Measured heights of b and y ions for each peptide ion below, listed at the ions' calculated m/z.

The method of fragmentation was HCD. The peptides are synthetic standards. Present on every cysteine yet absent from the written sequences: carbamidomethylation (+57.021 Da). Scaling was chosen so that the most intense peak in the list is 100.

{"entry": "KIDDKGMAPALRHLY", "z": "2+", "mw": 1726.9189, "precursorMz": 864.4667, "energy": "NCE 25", "peakList": {"182.08": [100, "y1+"],"357.21": [36, "b3+"],"432.22": [25, "y3+"],"472.24": [81, "b4+"],"600.34": [43, "b5+"],"743.88": [31, "y13++"],"773.93": [73, "b14++"],"800.42": [40, "y14++"],"859.43": [95, "b8+"],"869.50": [98, "y7+"],"1128.60": [71, "y10+"],"1256.69": [45, "y11+"]}}

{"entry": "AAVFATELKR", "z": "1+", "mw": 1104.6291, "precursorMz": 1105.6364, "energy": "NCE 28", "peakList": {"175.12": [100, "y1+"],"303.21": [15, "y2+"],"389.22": [9, "b4+"],"416.30": [43, "y3+"],"460.26": [7, "b5+"],"545.34": [7, "y4+"],"561.30": [8, "b6+"],"690.35": [27, "b7+"],"803.43": [21, "b8+"],"864.49": [7, "y7+"],"931.52": [8, "b9+"]}}

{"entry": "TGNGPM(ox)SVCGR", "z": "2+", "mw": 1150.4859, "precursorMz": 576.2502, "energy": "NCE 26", "peakList": {"159.08": [21, "b2+"],"232.14": [39, "y2+"],"273.12": [25, "b3+"],"330.14": [35, "b4+"],"392.17": [100, "y3+"],"411.68": [96, "y7++"],"440.19": [81, "y8++"],"491.24": [40, "y4+"],"497.22": [85, "y9++"],"525.73": [16, "y10++"],"578.27": [78, "y5+"],"725.31": [26, "y6+"],"822.36": [86, "y7+"],"879.38": [85, "y8+"],"920.36": [5, "b9+"],"993.42": [9, "y9+"]}}

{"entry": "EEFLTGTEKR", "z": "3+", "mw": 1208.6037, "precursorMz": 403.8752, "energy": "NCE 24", "peakList": {"175.12": [2, "y1+"],"216.63": [1, "y3++"],"259.09": [3, "b2+"],"267.16": [3, "y4++"],"295.67": [20, "y5++"],"303.21": [6, "y2+"],"346.19": [100, "y6++"],"402.73": [59, "y7++"],"406.16": [1, "b3+"],"432.26": [3, "y3+"],"476.27": [56, "y8++"],"533.30": [4, "y4+"],"540.79": [3, "y9++"],"590.33": [16, "y5+"],"691.37": [27, "y6+"],"804.46": [2, "y7+"]}}

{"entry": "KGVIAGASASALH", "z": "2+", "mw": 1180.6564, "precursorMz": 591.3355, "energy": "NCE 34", "peakList": {"156.08": [100, "y1+"],"186.12": [5, "b2+"],"269.16": [19, "y2+"],"285.19": [16, "b3+"],"340.20": [6, "y3+"],"378.22": [1, "b9++"],"398.28": [13, "b4+"],"421.74": [1, "b10++"],"427.23": [5, "y4+"],"449.24": [1, "y10++"],"469.31": [9, "b5+"],"526.33": [2, "b6+"],"585.30": [5, "y6+"],"597.37": [4, "b7+"],"656.34": [2, "y7+"],"684.40": [2, "b8+"],"713.36": [12, "y8+"],"755.44": [3, "b9+"],"784.39": [16, "y9+"],"842.47": [4, "b10+"],"897.48": [7, "y10+"],"913.51": [10, "b11+"],"996.55": [1, "y11+"],"1026.59": [10, "b12+"],"1053.57": [5, "y12+"]}}

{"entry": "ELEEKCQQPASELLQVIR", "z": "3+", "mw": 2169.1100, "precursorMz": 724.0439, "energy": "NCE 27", "peakList": {"175.12": [38, "y1+"],"243.13": [69, "b2+"],"288.20": [10, "y2+"],"372.18": [6, "b3+"],"387.27": [18, "y3+"],"501.22": [6, "b4+"],"515.33": [46, "y4+"],"523.23": [21, "b8++"],"563.33": [83, "y10++"],"607.28": [15, "b10++"],"627.36": [7, "y11++"],"628.41": [70, "y5+"],"741.50": [35, "y6+"],"835.46": [9, "y14++"],"870.54": [32, "y7+"],"899.98": [19, "y15++"],"917.40": [10, "b7+"],"941.96": [9, "b16++"],"957.57": [100, "y8+"],"964.50": [30, "y16++"],"1028.61": [16, "y9+"],"1045.46": [41, "b8+"],"1125.66": [84, "y10+"]}}

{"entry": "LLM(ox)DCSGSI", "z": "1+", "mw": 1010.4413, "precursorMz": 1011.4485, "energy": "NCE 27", "peakList": {"374.21": [47, "b3+"],"489.24": [71, "b4+"],"523.22": [64, "y5+"],"649.27": [83, "b5+"],"736.30": [60, "b6+"],"785.28": [100, "y7+"],"793.32": [53, "b7+"],"880.35": [87, "b8+"]}}

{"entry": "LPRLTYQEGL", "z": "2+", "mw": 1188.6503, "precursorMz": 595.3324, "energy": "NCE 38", "peakList": {"132.10": [100, "y1+"],"189.12": [86, "y2+"],"211.14": [8, "b2+"],"291.19": [3, "b5++"],"318.17": [4, "y3+"],"367.25": [28, "b3+"],"372.72": [3, "b6++"],"436.75": [3, "b7++"],"446.22": [1, "y4+"],"480.33": [10, "b4+"],"501.27": [1, "b8++"],"581.38": [53, "b5+"],"744.44": [80, "b6+"],"872.50": [75, "b7+"],"979.52": [6, "y8+"],"1001.54": [31, "b8+"],"1058.56": [23, "b9+"],"1076.57": [17, "y9+"]}}

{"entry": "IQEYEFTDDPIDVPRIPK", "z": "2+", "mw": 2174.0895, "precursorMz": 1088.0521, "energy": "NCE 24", "peakList": {"147.11": [1, "y1+"],"242.15": [16, "b2+"],"244.17": [21, "y2+"],"357.25": [2, "y3+"],"371.19": [17, "b3+"],"513.35": [1, "y4+"],"534.26": [8, "b4+"],"610.40": [58, "y5+"],"663.30": [16, "b5+"],"709.47": [66, "y6+"],"756.91": [2, "y13++"],"810.37": [13, "b6+"],"821.43": [1, "y14++"],"824.50": [9, "y7+"],"902.96": [13, "y15++"],"909.93": [2, "b15++"],"911.41": [5, "b7+"],"937.58": [1, "y8+"],"966.47": [7, "b16++"],"967.48": [14, "y16++"],"1026.44": [15, "b8+"],"1031.51": [6, "y17++"],"1034.64": [100, "y9+"],"1141.47": [44, "b9+"],"1149.66": [26, "y10+"],"1264.69": [9, "y11+"],"1351.61": [3, "b11+"],"1365.74": [18, "y12+"],"1466.63": [19, "b12+"],"1512.81": [14, "y13+"],"1565.70": [8, "b13+"],"1641.85": [7, "y14+"],"1804.91": [4, "y15+"],"1818.85": [1, "b15+"],"1931.94": [7, "b16+"],"1933.95": [7, "y16+"]}}